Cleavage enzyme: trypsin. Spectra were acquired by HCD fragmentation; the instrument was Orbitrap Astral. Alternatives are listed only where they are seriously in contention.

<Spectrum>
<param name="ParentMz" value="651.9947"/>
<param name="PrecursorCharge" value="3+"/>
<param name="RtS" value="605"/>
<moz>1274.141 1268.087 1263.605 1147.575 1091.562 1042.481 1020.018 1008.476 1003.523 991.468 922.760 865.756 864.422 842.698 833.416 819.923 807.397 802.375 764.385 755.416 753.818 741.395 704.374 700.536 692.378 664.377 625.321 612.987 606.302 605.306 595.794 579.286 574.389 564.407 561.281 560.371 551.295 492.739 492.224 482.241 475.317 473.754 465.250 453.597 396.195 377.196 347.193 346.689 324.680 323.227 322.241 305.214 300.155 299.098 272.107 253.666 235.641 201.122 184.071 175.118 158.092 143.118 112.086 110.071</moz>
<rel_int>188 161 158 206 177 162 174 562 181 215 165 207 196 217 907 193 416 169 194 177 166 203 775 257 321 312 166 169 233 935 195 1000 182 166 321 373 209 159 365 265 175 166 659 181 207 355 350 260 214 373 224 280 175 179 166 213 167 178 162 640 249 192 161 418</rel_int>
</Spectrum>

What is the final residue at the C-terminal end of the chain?
Arginine (R)

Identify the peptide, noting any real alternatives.
#1 (+304.21)-C(+57.02)NLDGSGLEVIDAMR [0.99]

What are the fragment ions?
y1 +R (175.118), y3 +AM (377.196), y4 +D (492.224), y5 +I (605.306), y6 +V (704.374), y7 +E (833.416), y8^2 +L (473.754), y9 +G (1003.523), y11 +GS (1147.575), b2 +(+304.21)-C(+57.02)N (579.286), b3 +L (692.378), b4 +D (807.397), b5 +G (864.422), b7 +SG (1008.476), y1-17 (158.092), b2-18 (561.281), a2 (551.295), a3 (664.377), int(GLE) (300.155), imm R-17 (112.086), cleaved tag (305.214)

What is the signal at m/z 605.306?
m/z 605.306 is due to y5, that is, the last 5 residues (IDAMR), charge 1+.

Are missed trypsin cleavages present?
No missed cleavages.

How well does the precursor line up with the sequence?
The calculated m/z comes out at 651.9946, for an error of +0.1 ppm.

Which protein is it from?
Prolow-density lipoprotein receptor-related protein 1 (LRP1, Q07954), residues 1769 to 1783.